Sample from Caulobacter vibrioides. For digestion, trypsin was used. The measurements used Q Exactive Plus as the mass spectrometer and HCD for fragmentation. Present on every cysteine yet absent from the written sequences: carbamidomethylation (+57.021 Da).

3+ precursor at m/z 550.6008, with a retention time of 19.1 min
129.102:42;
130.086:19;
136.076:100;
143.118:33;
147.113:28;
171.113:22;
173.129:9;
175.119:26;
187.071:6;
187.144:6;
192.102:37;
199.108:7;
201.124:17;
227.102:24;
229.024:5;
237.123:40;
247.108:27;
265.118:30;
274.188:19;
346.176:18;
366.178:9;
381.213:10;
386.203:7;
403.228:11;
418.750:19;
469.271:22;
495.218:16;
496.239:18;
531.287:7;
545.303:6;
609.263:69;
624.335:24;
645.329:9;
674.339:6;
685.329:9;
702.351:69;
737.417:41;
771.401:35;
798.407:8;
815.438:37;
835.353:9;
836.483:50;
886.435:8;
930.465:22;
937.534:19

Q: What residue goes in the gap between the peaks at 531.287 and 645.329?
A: The residue matching the gap of 114.042 is asparagine (N), residue mass 114.043.

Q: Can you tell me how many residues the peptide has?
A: 14 residues.

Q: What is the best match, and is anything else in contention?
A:
1. DIHENPELGNQEVR | very high, 99%

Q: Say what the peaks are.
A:
* 702.351 = y_6
* 609.263 = b_5
* 815.438 = y_7
* 175.119 = y_1
* 274.188 = y_2
* 201.124 = a_2
* 495.218 = b_4
* 403.228 = y_3
* 645.329 = y_5
* 835.353 = b_7
* 685.329 = y_6-NH3
* 366.178 = b_3
* 798.407 = y_7-NH3
* 386.203 = y_3-NH3
* 531.287 = y_4
Probably co-isolated: YTVLKDAYK (2+), giving y_1 147.113, b_2 265.118, y_3 381.213, y_4 496.239, y_5 624.335, y_6 737.417, y_7 836.483, y_8 937.534